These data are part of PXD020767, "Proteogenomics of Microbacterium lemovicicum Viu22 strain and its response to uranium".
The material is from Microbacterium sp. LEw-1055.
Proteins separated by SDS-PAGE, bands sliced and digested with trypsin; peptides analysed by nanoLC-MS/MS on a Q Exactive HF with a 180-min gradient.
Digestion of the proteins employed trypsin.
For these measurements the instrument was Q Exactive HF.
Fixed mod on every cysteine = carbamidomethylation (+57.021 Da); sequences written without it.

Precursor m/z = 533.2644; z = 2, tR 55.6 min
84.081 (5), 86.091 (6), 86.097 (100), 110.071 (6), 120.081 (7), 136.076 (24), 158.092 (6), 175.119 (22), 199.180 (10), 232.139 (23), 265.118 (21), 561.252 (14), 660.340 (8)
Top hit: EYLVDVDGR - firm, 99%
Modifications: none; Elemental formula: C46H72N12O17; Error: +0.4 ppm; Share of listed intensity explained: 86%; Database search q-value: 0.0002; From protein: 4-aminobutyrate aminotransferase (NS220_02190, A0A147F0Q8); Protein positions: 545-553; Precursor neutral mass: 1064.514 Da; Order not shown by the fragments: E1-L3, D5-D7
Assigned peaks: {"imm L/I": 86.097, "imm Y": 136.076, "y2+": 232.139, "y1+": 175.119, "a2+": 265.118, "y5+": 561.252, "y6+": 660.340, "y1-NH3+": 158.092}